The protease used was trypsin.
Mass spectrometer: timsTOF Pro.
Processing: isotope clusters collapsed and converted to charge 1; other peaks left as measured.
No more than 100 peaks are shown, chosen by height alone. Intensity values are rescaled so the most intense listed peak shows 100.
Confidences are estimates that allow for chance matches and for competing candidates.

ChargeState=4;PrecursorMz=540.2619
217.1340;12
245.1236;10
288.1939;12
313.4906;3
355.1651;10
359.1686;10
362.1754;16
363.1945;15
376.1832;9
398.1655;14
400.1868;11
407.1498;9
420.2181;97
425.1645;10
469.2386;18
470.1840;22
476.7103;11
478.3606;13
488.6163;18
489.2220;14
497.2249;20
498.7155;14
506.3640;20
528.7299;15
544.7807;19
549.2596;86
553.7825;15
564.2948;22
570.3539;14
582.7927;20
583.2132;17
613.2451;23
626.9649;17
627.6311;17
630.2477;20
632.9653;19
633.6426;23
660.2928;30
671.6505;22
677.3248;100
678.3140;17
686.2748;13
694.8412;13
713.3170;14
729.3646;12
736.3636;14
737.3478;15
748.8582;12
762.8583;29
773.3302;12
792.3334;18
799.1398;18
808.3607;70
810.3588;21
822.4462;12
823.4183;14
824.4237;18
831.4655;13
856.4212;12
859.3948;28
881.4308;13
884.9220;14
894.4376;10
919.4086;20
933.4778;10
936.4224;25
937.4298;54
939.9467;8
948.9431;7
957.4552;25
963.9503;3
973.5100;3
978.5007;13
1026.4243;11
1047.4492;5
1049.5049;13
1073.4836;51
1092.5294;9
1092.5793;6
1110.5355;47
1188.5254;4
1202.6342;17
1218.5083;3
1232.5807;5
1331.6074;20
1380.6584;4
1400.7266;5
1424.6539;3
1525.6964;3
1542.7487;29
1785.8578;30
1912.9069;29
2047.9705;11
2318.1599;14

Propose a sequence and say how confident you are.
IMQDKDQLIHQMQEGTSR
Confidence in the match: 99%

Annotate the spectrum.
- a2, 217.1340
- y2-17, 245.1236
- y3, 363.1945
- y4, 420.2181
- y9-17^2, 528.7299
- y5, 549.2596
- b16^3, 632.9653
- y6-17, 660.2928
- y6, 677.3248
- b6-18, 713.3170
- y13-18^2, 762.8583
- y7, 808.3607
- b7, 859.3948
- y15-17^2, 884.9220
- y8-17, 919.4086
- y8, 936.4224
- b16-18^2, 939.9467
- b16^2, 948.9431
- y16^2, 957.4552
- y9, 1073.4836
- y13-17, 1525.6964
- y13, 1542.7487
- y15, 1785.8578

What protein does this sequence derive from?
Tektin-5 (Tekt5, G5E8A8), residues 123 to 140.

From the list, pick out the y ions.
y3, y4, y5, y6, y7, y8, y9, y13, y15 and y16.

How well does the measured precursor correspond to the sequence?
The calculated m/z equals 540.2649; accordingly, the error equals -5.6 ppm.

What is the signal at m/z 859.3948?
At m/z 859.3948: b7, corresponding to the first 7 residues (IMQDKDQ), charge 1+.